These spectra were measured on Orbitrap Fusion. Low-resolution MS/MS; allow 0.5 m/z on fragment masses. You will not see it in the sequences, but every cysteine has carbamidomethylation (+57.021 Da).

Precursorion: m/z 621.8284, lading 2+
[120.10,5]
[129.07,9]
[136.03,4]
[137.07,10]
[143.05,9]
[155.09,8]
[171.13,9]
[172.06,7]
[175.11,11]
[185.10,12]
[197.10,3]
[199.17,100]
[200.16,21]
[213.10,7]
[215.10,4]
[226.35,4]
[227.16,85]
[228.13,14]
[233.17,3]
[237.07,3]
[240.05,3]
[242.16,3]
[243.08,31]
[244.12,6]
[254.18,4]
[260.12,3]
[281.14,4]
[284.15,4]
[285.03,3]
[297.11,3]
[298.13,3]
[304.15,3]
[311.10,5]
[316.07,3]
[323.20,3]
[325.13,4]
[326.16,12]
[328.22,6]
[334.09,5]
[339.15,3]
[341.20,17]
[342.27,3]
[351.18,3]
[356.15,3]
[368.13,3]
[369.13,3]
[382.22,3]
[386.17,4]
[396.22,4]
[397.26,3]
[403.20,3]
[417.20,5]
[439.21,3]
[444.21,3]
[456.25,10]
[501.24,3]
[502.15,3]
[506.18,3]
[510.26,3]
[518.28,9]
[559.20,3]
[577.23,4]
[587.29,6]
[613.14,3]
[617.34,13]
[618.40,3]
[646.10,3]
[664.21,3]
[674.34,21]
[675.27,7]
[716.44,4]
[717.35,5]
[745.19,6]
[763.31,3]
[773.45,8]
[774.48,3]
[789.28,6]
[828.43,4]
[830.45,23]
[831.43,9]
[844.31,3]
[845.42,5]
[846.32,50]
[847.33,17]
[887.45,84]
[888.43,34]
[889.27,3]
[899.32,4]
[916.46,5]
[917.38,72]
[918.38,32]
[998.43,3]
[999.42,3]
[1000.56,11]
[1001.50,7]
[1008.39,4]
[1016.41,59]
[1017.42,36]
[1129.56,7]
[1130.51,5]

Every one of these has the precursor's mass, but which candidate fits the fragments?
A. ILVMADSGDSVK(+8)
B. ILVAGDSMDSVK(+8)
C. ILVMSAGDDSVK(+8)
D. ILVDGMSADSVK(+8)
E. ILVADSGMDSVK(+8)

The answer is B.

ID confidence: very high
Peak identities: 137.07: y1-H2O, 155.09: y1, 199.17: a2, 227.16: b2, 254.18: y2, 323.20: y3-H2O, 326.16: b3, 341.20: y3, 397.26: b4, 439.21: y4-NH3, 456.25: y4, 587.29: y5, 674.34: y6, 675.27: y6 isotope, 789.28: y7, 828.43: y8-H2O, 846.32: y8, 847.33: y8 isotope, 899.32: y9-H2O, 917.38: y9, 918.38: y9 isotope, 998.43: y10-H2O, 1016.41: y10, 1017.42: y10 isotope, 1129.56: y11, 1130.51: y11 isotope